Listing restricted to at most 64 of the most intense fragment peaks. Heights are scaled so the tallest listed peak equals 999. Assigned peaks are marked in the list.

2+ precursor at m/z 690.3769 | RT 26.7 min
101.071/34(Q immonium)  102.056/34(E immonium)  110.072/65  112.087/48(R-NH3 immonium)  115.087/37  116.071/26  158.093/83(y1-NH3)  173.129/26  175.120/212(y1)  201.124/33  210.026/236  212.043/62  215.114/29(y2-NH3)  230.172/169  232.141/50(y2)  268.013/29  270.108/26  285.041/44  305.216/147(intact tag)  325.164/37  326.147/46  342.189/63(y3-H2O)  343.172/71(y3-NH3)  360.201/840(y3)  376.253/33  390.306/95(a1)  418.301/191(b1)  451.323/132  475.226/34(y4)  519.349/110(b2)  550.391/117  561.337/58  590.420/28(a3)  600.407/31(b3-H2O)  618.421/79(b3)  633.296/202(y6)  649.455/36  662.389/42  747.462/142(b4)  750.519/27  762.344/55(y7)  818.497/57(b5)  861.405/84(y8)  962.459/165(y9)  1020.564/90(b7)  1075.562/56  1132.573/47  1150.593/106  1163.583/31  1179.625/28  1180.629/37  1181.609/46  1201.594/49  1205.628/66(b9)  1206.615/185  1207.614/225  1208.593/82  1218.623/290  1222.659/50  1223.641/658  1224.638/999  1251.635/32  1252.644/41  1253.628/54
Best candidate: (tmtpro)-LTVEASDQGR
Est. probability: 99%
PTMs: a TMTpro tag on the N-terminus
Monoisotopic mass: 1378.7377 Da
Precursor error: +1.1 ppm
Matched intensity: 41%
Bonds covered: 9 of 9
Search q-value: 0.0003
Protein: Cadherin EGF LAG seven-pass G-type receptor 2 (Celsr2, Q9R0M0)
Location: 365-374
Precursor neutral mass: 1378.739 Da

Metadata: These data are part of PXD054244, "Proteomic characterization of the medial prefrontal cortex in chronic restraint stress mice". The origin of the sample is Mus musculus. Sample conditions: material: medial prefrontal cortex. The protease used was trypsin. Instrument: Orbitrap Fusion Lumos.